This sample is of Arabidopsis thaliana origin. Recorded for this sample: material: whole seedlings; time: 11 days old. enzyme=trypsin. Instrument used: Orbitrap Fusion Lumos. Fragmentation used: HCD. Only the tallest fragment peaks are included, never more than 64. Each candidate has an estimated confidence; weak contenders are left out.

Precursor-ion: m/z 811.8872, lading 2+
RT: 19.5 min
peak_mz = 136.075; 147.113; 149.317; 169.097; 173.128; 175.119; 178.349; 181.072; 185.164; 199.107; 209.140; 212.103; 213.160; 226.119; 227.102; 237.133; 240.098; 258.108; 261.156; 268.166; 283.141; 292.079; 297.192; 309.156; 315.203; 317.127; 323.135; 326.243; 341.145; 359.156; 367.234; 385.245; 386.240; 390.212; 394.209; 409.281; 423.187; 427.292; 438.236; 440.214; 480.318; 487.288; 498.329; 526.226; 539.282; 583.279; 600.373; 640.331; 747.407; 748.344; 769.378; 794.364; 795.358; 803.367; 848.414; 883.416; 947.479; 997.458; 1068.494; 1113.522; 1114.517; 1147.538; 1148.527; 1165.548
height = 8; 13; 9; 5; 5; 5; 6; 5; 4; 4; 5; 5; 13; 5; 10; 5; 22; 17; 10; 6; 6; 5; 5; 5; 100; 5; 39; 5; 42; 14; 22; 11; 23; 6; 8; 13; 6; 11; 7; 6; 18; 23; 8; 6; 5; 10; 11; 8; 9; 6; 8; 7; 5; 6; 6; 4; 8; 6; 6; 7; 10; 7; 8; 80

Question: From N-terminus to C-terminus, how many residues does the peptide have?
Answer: It has 15 residues.

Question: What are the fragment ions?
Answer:
m/z 147.11: y1
m/z 240.10: b2-18
m/z 258.11: b2
m/z 268.17: int. VPA
m/z 283.14: int. PAN
m/z 341.15: b3-18
m/z 359.16: b3
m/z 440.21: b4-18
m/z 526.23: int. PANNE
m/z 539.28: y5
m/z 583.28: y11^2
m/z 640.33: y6
m/z 769.38: y7
m/z 803.37: prec-17^2
m/z 883.42: y8
m/z 997.46: y9
m/z 1068.49: y10
m/z 1147.54: y11-18
m/z 1148.53: y11-17
m/z 1165.55: y11

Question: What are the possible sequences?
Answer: EQTVPANNETSASFK (confidence 99%)

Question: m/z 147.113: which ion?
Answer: m/z 147.113: y1, the last residue (K), charge 1+.

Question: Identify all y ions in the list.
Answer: y1, y5, y6, y7, y8, y9, y10 and y11.